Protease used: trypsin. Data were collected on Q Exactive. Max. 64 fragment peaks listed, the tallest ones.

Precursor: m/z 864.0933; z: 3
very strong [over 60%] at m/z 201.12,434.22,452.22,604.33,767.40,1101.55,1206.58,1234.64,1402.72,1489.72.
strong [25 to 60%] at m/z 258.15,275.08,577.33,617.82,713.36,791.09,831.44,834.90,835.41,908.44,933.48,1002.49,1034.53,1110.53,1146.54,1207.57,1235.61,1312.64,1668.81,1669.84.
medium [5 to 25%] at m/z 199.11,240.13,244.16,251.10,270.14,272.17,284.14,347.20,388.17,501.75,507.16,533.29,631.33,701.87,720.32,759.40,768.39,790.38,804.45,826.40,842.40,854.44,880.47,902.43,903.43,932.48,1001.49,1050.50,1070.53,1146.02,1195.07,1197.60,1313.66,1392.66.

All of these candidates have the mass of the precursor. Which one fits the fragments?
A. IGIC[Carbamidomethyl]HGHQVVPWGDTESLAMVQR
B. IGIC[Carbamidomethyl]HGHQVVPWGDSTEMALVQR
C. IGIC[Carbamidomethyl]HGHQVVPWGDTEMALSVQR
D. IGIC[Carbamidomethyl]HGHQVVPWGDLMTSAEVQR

A. Matched fragment ions of the b and y series: 14 for A, 10 for B, 12 for C and 12 for D.

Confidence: confident
Peaks accounted for:
452.22 b_8++
501.75 b_9++
533.29 y_4
604.33 y_5
804.45 y_7
826.40 y_22+++
835.41 y_15-H2O++
903.43 b_8
908.44 y_16++
933.48 y_8
1002.49 b_9
1034.53 y_9
1101.55 b_10
1206.58 y_11
1392.66 y_12
1489.72 y_13
1669.84 y_15-H2O